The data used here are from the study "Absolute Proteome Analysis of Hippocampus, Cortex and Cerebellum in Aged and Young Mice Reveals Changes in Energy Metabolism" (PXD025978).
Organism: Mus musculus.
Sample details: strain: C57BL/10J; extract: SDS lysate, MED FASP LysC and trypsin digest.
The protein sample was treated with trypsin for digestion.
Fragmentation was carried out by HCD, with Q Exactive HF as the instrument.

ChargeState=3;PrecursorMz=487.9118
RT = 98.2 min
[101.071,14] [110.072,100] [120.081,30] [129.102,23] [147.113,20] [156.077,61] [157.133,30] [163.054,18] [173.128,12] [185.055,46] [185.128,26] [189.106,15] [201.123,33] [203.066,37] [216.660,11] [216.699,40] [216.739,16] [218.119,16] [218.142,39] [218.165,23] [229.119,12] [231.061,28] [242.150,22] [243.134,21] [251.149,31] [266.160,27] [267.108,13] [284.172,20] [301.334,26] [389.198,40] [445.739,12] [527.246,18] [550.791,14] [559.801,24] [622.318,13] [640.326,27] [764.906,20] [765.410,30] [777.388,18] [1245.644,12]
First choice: DDLEVIHLIEEH
Assignment confidence: 0.99
PTMs: none; Formula: C64H100N16O23; Calculated monoisotopic mass: 1460.7147 Da; Precursor mass error: -0.8 ppm; Matched intensity: 39%; Cleavages seen: 7 of 11; Species: Mus musculus; Measured neutral mass: 1460.714 Da
Peak identities:
156.077 → y1
527.246 → y4
640.326 → y5
777.388 → y6
389.198 → y6^2
445.739 → y7^2
559.801 → y9^2
231.061 → b2
267.108 → y2-H2O
622.318 → y5-H2O
550.791 → y9-H2O^2
203.066 → a2
110.072 → immonium H